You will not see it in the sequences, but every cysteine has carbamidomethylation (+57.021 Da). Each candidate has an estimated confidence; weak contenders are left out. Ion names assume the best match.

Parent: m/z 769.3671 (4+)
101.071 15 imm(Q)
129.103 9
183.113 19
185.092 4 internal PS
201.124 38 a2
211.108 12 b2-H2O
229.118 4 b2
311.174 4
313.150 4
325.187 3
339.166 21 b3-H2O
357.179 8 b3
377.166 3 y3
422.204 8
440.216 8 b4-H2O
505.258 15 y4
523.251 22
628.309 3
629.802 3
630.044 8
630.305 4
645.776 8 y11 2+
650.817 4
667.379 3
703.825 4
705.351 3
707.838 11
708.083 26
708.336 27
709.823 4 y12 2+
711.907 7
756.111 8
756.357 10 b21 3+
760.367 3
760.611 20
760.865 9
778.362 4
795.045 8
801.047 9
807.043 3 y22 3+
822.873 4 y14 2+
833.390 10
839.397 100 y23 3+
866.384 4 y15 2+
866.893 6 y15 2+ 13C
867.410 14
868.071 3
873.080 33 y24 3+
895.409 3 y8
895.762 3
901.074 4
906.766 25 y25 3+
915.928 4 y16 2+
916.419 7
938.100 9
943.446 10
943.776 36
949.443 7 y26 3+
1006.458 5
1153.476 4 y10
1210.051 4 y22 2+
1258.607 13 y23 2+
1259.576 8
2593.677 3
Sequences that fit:
* EVQTTPSTASNKVSPEKHEESTSDKKDD	confident
Mods: none
Chemical formula: C125H204N36O54
Calculated mass: 3073.4324 Da
Mass error: +2.3 ppm
From protein: Lysophosphatidylcholine acyltransferase 2 (LPCAT2, Q7L5N7)
Taxon: Homo sapiens
Order not shown by the fragments: E1-V2, S7-K12, P15-E16, T22-D24, K26-D28

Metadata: organism=Homo sapiens. Sample conditions: strain: HCC1143; material: cells; extract: HLA class I bound peptides (immunoprecipitation); method: Q Exactive. Fragmentation technique: HCD.